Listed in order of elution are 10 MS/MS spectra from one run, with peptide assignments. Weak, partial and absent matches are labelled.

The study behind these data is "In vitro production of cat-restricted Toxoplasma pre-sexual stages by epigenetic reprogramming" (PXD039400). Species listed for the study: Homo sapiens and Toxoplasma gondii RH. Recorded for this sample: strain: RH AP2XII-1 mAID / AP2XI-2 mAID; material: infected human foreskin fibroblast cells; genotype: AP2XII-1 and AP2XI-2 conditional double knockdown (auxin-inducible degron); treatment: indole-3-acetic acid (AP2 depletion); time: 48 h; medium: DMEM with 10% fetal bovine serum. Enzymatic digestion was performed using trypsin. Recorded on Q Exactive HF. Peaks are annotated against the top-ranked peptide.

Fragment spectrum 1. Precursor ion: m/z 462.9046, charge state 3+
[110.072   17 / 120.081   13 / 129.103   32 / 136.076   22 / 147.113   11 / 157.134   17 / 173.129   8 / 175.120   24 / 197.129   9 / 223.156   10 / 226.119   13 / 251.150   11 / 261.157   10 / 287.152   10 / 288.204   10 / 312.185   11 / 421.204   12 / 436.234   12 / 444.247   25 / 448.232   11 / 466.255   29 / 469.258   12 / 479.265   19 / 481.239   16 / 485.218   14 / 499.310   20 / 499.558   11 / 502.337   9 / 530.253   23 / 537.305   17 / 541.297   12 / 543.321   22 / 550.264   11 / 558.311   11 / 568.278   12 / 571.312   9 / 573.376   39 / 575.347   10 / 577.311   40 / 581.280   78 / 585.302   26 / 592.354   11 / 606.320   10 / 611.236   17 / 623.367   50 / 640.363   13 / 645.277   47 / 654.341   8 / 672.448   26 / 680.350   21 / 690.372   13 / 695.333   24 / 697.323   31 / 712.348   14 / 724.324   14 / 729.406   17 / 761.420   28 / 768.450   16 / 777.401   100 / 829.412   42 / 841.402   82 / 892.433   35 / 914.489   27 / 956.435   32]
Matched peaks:
147.113,y1
261.157,y2
479.265,y4
592.354,y5
729.406,y6
914.489,y8
129.103,y1-H2O
157.134,a2
110.072,H immonium
120.081,F immonium
Sequences that fit: {"AIC[+57.0215]QNAHLFANK": "high"}
Modified residues: carbamidomethylation on C3

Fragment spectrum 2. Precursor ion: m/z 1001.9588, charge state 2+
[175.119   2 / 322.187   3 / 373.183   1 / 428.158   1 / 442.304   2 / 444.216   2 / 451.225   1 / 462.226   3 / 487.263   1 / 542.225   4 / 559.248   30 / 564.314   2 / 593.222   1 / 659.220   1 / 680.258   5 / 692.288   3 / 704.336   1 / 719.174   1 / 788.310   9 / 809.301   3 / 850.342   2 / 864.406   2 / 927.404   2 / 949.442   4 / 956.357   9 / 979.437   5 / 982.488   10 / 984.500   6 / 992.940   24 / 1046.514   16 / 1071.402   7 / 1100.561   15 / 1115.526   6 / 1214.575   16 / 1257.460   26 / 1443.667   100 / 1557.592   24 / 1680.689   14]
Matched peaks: nothing assigned
Sequences that fit: not identified

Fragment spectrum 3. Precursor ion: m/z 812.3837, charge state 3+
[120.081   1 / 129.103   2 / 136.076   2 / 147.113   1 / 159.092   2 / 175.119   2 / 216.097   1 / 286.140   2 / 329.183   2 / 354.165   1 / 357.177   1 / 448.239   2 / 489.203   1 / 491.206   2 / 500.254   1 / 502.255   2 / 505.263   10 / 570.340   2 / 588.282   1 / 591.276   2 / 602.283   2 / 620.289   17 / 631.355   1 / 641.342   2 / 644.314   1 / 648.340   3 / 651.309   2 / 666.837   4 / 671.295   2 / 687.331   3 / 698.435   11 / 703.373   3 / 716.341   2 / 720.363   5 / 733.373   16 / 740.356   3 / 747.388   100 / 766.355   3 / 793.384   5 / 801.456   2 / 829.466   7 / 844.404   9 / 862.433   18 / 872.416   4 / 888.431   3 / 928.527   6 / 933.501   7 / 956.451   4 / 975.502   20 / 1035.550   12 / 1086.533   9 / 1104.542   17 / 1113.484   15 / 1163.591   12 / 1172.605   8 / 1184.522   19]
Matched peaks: nothing assigned
Sequences that fit: unknown
Several fragments fit a peptide of similar m/z: VGEATETALTC[+57.0215]LVEK (2+), giving y1 147.113, b3 286.140, b4 357.177, y5 648.340, y8 933.501, y10 1163.591

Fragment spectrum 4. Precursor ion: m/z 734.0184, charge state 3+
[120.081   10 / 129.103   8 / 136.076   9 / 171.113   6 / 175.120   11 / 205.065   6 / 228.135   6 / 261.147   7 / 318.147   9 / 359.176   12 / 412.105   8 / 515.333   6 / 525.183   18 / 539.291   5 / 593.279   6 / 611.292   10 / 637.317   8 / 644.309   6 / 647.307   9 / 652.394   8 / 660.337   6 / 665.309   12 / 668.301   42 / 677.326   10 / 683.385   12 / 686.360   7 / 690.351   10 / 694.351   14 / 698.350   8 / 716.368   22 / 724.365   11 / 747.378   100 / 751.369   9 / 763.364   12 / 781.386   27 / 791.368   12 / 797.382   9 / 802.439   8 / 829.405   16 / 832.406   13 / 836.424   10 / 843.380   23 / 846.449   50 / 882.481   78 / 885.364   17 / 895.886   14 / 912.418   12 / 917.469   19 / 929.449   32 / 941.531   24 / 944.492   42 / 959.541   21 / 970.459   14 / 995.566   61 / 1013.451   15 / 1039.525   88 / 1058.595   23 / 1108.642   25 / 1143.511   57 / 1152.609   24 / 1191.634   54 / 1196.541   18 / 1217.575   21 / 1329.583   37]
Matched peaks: nothing assigned
Sequences that fit: no confident match

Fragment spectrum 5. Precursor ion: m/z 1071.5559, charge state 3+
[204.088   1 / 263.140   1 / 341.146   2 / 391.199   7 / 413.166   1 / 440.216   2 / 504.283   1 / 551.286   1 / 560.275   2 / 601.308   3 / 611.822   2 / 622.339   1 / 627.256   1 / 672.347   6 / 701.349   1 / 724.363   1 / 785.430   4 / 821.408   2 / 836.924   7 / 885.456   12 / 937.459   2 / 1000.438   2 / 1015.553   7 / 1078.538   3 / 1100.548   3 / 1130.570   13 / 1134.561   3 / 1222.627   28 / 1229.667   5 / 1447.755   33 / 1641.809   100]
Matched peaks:
601.308,y7
672.347,y8
785.430,y9
1222.627,y13
611.822,y13++
1447.755,y15
341.146,int PDQ
440.216,int PDQV
622.339,int PGPWIA
Sequences that fit: {"LIPSQSPQQLYAPDQVPQPGPWIAGPTGGGR": "low"}

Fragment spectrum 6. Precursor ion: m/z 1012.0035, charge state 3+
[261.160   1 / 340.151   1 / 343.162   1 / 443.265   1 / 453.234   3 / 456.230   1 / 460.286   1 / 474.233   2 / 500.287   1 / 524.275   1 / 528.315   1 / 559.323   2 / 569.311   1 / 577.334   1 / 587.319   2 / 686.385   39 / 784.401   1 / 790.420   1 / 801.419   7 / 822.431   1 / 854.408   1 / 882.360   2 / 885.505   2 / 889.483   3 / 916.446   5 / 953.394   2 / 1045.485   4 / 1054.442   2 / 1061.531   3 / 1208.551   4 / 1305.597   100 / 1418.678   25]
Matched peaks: nothing assigned
Sequences that fit: no peptide assigned
Several fragments fit a peptide of similar m/z: FLGSSILPYEDDPELATR (2+), giving b2 261.160, y4 460.286, y6 686.385, y9 1045.485, y10 1208.551, y11 1305.597, y12 1418.678

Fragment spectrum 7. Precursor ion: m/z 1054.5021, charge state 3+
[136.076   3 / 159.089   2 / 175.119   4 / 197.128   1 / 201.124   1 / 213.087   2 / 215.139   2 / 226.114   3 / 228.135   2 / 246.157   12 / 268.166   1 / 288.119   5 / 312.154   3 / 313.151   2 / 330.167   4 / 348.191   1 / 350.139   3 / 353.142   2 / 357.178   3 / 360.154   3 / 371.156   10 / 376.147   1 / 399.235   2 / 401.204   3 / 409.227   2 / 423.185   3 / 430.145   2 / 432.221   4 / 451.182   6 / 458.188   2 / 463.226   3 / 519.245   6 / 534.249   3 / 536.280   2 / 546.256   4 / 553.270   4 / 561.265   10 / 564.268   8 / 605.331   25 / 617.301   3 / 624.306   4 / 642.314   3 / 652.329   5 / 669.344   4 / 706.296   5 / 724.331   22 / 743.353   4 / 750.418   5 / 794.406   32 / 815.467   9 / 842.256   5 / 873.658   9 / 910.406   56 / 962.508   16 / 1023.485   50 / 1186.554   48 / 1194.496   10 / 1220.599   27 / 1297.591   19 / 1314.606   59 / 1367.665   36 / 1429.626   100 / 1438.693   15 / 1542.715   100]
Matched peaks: nothing assigned
Sequences that fit: unidentified
Several fragments fit a peptide of similar m/z: ITDAYLDQYLWYEADAR (2+), giving y1 175.119, b2 215.139, y2 246.157, b3 330.167, b4 401.204, y4 432.221, y5 561.265, b5 564.268, y6 724.331, y7 910.406, y8 1023.485, y9 1186.554, y10 1314.606, y12 1542.715

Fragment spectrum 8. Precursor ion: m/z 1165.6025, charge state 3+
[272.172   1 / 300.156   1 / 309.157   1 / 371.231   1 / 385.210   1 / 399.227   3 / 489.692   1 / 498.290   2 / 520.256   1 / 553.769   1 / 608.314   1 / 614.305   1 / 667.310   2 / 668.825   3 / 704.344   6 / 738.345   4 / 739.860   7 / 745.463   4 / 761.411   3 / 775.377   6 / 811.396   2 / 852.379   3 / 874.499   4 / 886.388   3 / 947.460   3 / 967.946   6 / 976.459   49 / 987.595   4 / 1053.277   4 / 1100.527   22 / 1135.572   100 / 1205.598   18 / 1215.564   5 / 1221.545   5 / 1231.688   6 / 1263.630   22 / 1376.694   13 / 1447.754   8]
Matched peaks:
272.172,y2
1100.527,y11
976.459,y19++
761.411,b7
874.499,b8
987.595,b9
300.156,y6-NH3++
967.946,y19-NH3++
309.157,int PPN
385.210,int PLSS
Sequences that fit: {"ELPPNPLLLPLSSTAPPTQNEANPEGNSSSGIPR": "low", "VLDAVPPSTHPM[+15.9949]TQLVMAAAALQPTSELAQAYR with an M+1 precursor": "very low"}
Another sequence also explains some of the peaks.

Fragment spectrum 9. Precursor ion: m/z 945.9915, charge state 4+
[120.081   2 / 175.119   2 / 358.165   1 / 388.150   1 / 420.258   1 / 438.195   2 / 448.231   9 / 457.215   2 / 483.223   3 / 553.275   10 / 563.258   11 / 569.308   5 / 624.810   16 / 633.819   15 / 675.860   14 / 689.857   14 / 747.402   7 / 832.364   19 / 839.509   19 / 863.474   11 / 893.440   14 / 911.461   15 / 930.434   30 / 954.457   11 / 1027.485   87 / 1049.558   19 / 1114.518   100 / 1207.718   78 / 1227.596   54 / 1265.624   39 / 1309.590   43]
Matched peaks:
839.509,y7
420.258,y7++
1207.718,y11
930.434,b8
1309.590,b11
120.081,F immonium
Sequences that fit: {"SQLTDRNDFTMPSPEIDLSDVVLPTGLPLTRPQK": "low"}
Looks chimeric with: QNVFIHTAPAEGLLLLSPVYDTYNR (3+), giving y1 175.119, y4 553.275, y8 1027.485, y9 1114.518, y10 1227.596, b12 1265.624

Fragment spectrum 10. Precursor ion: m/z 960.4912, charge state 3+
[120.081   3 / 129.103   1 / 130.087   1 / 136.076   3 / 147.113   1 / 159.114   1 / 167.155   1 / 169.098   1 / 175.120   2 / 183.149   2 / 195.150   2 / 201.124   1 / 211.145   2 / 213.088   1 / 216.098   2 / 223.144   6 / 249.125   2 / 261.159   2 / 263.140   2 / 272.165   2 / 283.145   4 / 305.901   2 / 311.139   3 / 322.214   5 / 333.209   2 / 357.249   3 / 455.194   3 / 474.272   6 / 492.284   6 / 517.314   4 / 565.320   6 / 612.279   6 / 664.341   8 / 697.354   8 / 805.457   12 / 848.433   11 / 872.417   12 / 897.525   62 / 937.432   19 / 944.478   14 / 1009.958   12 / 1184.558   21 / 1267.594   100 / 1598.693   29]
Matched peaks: nothing assigned
Sequences that fit: no peptide assigned